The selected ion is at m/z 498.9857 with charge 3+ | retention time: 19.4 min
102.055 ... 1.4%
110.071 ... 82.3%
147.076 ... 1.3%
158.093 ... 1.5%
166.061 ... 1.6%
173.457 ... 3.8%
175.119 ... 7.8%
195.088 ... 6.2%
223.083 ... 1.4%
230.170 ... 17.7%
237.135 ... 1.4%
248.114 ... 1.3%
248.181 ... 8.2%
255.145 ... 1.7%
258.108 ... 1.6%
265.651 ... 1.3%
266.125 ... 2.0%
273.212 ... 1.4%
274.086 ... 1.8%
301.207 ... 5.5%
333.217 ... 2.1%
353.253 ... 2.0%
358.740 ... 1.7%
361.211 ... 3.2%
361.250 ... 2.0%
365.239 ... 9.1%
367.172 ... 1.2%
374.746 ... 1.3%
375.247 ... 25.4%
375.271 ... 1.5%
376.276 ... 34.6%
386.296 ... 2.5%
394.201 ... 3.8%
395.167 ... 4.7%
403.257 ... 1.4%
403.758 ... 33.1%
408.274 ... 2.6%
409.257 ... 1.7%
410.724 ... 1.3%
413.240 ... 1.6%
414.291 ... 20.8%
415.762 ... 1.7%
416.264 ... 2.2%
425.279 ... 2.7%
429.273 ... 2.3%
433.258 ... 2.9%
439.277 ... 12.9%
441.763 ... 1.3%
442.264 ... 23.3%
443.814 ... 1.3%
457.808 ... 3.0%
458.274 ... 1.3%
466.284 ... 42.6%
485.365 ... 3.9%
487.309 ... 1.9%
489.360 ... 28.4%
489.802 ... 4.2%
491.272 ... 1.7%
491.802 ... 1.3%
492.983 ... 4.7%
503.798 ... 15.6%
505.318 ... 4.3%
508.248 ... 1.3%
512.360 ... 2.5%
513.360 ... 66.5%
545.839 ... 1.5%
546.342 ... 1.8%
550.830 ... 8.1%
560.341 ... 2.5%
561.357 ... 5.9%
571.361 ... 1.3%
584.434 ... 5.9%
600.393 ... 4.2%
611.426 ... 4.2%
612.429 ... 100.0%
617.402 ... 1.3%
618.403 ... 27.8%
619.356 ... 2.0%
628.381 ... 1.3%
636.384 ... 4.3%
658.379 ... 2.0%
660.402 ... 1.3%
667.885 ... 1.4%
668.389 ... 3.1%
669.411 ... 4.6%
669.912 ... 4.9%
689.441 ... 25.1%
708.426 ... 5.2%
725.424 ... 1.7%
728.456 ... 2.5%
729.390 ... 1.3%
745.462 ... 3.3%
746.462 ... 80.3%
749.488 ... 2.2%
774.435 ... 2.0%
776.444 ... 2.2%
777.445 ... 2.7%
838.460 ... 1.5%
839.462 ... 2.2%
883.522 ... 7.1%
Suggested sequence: [TMT6plex]-AIVVHGAELK[TMT6plex]
Certainty: confident, 99%
Lower-ranked matches: none close
Modifications: a TMT 6/10/11-plex tag on the N-terminus and a TMT 6/10/11-plex tag on K10
Precursor mass error: +1.2 ppm
Explained intensity: 75%
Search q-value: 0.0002
Order taken from the database: none
Peak annotations: 376.276 (y1 +K[TMT6plex]), 489.360 (y2 +L), 618.403 (y3 +E), 689.441 (y4 +A), 746.462 (y5 +G), 883.522 (y6 +H), 442.264 (y6(2+)), 491.802 (y7(2+) +V), 301.207 (b1 +[TMT6plex]-A), 414.291 (b2 +I), 513.360 (b3 +V), 612.429 (b4 +V), 749.488 (b5 +H), 375.247 (b5(2+)), 403.758 (b6(2+) +G), 439.277 (b7(2+) +A), 503.798 (b8(2+) +E), 560.341 (b9(2+) +L), 600.393 (y3-H2O), 728.456 (y5-H2O), 433.258 (y6-H2O(2+)), 273.212 (a1), 386.296 (a2), 485.365 (a3), 584.434 (a4), 492.983 (prec-H2O(3+)), 195.088 (int. HG), 237.135 (int. VH), 258.108 (int. GAE), 266.125 (int. HGA), 395.167 (int. HGAE), 102.055 (Imm-E), 110.071 (Imm-H), 230.170 (intact tag)

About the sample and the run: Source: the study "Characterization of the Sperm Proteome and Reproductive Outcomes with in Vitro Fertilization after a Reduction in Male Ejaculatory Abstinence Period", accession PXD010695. Species of origin: Homo sapiens. Sample conditions: material: sperm from semen; clinical group: normal. Proteins were subjected to digestion with trypsin. These are HCD spectra acquired on Orbitrap Fusion.